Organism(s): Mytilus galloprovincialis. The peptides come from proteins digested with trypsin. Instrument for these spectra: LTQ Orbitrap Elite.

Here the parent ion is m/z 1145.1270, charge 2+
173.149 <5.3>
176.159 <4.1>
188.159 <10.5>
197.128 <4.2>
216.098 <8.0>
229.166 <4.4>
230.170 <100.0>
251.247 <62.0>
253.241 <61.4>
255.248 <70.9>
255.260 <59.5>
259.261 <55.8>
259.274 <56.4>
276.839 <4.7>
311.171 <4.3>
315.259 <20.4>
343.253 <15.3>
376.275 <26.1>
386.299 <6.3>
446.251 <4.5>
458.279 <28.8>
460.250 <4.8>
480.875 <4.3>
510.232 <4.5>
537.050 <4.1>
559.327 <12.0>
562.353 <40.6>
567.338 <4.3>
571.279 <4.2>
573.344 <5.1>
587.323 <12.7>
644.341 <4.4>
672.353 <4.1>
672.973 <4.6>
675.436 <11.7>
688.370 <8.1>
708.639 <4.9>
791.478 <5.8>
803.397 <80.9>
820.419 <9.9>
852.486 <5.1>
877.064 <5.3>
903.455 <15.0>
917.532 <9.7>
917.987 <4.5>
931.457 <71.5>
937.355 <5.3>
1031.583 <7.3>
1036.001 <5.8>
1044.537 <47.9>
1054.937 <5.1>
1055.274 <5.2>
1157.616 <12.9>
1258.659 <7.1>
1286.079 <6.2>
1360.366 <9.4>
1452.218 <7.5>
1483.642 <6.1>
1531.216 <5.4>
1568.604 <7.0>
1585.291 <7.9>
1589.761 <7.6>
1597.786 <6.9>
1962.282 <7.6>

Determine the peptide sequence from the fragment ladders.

Precursor (2+) at m/z 1145.1270: neutral mass 2288.239 Da.

In the y series, reading runs from the C-terminus and begins at water plus a proton (19.018):
y1 376.275: +357.257 = K(+229.16)
y2 562.353: +186.078 = W
y3 675.436: +113.083 = L/I
y5 917.532: +242.096 = a gap that could be N + Q
y6 1031.583: +114.051 = N
End of the y ladder to MH+: 1257.66 = a gap, left open

Take a proton (1.007) as the start and read the b series from the N-terminus:
b1 343.253: +342.246 = L/I with the terminal +229.16
b2 458.279: +115.026 = D
b3 587.323: +129.044 = E
b4 688.370: +101.047 = T
b5 803.397: +115.027 = D
b6 931.457: +128.060 = Q
b7 1044.537: +113.080 = L/I
b8 1157.616: +113.079 = L/I
b9 1258.659: +101.043 = T

Combined: [+229.1629]-LDETDQLLTN[242.096 Da]LWK[+229.1629]. These steps give only the mass of each gap. L is written for L/I.

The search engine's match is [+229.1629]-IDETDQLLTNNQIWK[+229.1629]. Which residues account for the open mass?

242.096 = NQ (calculated 242.102)
Its calculated mass is 2288.242 Da, and the precursor gives 2288.239.

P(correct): 0.99
Matched peaks:
- tag ion, 230.170
- a1, 315.259
- b1, 343.253
- y1, 376.275
- b2, 458.279
- a3, 559.327
- y2, 562.353
- b3, 587.323
- y3, 675.436
- b4, 688.370
- b5, 803.397
- a6, 903.455
- y5, 917.532
- b6, 931.457
- y6, 1031.583
- b7, 1044.537
- b8, 1157.616
- b9, 1258.659
- b12-NH3, 1597.786